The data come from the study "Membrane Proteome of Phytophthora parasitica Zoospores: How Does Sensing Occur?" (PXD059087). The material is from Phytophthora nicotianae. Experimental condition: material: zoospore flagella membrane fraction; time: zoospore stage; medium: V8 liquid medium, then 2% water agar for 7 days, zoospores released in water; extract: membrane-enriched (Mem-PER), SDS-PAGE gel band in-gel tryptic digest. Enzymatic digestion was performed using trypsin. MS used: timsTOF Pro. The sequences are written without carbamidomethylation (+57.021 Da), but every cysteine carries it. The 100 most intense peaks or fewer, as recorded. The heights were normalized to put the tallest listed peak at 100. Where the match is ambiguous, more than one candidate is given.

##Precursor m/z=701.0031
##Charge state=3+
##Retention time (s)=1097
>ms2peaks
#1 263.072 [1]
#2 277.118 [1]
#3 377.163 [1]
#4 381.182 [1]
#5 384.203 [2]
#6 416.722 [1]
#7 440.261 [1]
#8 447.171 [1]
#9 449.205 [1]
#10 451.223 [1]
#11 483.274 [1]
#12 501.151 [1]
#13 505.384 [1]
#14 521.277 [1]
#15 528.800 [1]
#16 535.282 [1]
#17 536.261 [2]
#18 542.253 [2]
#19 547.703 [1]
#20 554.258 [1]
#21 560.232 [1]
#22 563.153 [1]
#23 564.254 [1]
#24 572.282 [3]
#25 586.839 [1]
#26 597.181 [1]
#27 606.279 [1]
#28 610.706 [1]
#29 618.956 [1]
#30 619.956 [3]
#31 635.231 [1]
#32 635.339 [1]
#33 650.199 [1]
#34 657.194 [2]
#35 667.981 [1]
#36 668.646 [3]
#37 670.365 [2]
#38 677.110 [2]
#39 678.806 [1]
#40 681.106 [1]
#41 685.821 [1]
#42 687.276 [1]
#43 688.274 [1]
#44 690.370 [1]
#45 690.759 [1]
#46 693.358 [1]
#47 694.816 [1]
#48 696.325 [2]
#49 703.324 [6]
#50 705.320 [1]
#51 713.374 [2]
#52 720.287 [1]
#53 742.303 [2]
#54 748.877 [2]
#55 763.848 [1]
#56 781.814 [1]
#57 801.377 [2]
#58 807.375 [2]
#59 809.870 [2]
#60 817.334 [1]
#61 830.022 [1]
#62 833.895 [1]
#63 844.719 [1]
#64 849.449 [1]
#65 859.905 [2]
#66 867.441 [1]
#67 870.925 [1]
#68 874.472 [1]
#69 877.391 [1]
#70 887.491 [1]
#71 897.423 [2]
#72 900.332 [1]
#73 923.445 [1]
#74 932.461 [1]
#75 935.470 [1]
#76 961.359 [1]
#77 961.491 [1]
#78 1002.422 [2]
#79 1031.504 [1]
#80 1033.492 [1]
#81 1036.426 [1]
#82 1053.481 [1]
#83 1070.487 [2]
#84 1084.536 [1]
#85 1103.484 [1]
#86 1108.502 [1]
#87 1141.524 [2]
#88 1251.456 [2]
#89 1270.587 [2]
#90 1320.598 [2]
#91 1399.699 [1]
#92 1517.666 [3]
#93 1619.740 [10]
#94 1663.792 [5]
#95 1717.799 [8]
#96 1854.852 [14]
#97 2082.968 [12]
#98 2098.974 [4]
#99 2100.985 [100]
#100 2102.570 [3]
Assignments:
606.279  y5
703.324  y6 +P
1031.504  y9 +AEK
694.816  y12 2+ +PME
1517.666  y13 +E
809.870  y14 2+ +T
1717.799  y15 +V
1854.852  y16 +H
618.956  y16 3+
667.981  y17 3+ +F
384.203  b3 +VFH
483.274  b4 +V
713.374  b6 +TE
1070.487  b9 +PME
1141.524  b10 +A
1270.587  b11 +E
685.821  y12-H2O 2+
923.445  b8-H2O
897.423  b16-H2O 2+
2100.985  parent
Likeliest peptide: VFHVTEPMEAEKPMANDR
How sure: confident
PTMs: none
Formula: C90H141N25O29S2
Monoisotopic mass: 2099.9768 Da
Intensity explained: 55%
Bonds covered: 11 of 17
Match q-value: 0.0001
Residues the ladder does not order: P7-E9, M14-R18